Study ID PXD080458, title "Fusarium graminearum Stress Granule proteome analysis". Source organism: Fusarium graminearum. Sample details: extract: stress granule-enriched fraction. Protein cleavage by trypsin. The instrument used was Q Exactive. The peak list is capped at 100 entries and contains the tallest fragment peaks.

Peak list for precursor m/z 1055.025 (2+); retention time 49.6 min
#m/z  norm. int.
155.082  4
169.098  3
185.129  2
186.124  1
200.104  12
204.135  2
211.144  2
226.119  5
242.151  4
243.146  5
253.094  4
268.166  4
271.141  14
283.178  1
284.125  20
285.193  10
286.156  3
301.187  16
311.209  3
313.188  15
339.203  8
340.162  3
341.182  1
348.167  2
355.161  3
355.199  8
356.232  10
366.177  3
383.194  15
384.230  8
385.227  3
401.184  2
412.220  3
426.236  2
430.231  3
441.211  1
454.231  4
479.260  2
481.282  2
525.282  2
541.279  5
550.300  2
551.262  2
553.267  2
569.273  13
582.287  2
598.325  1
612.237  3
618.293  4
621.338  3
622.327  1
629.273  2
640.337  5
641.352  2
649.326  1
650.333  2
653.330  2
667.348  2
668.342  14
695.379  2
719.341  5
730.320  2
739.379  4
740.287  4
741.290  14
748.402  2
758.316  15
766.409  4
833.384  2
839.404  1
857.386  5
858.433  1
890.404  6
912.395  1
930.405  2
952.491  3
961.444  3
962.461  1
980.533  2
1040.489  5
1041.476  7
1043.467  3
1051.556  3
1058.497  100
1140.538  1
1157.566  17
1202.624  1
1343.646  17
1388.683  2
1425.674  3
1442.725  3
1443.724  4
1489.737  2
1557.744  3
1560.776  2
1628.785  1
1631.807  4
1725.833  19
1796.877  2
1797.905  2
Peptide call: AGALAPADVWVPAGNTGMEPGK
Match probability: 0.99
Competing matches: nothing close
Mods: none; Elemental formula: C93H145N25O29S; Explained intensity: 71%; Bond coverage: 17 of 21; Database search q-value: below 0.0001; Source protein: 60S acidic ribosomal protein P0 (FUG_LOCUS477282, A0A4U9EUQ8); Taxon: Gibberella zeae; Neutral mass: 2108.035 Da; Order not fixed by the main ion series: A1-A3, G17-M18, G21-K22
Assigned peaks: [(155.082, "int. PG"), (169.098, "int. AP"), (185.129, "int. AL"), (186.124, "y2-H2O+"), (200.104, "b3+"), (204.135, "y2+"), (226.119, "int. PAG"), (242.151, "int. GAL"), (268.166, "int. VPA"), (283.178, "y3-H2O+"), (284.125, "int. PAD"), (285.193, "a4+"), (286.156, "int. VW"), (301.187, "y3+"), (313.188, "b4+"), (340.162, "int. PAGN"), (355.161, "int. APAD"), (356.232, "a5+"), (383.194, "int. PADV"), (384.230, "b5+"), (385.227, "int. VWV"), (401.184, "int. DVW"), (412.220, "y4-H2O+"), (430.231, "y4+"), (441.211, "int. PAGNT"), (481.282, "b6+"), (569.273, "int. PADVW"), (618.293, "y6+"), (649.326, "b8-H2O+"), (667.348, "b8+"), (668.342, "int. PADVWV"), (719.341, "y7+"), (748.402, "b9-H2O+"), (766.409, "b9+"), (833.384, "y8+"), (890.404, "y9+"), (952.491, "b10+"), (961.444, "y10+"), (1040.489, "y11-H2O+"), (1041.476, "y11-NH3+"), (1051.556, "b11+"), (1058.497, "y11+"), (1140.538, "y12-NH3+"), (1157.566, "y12+"), (1343.646, "y13+"), (1442.725, "y14+"), (1443.724, "y14+ 13C"), (1557.744, "y15+"), (1628.785, "y16+"), (1725.833, "y17+"), (1796.877, "y18+")]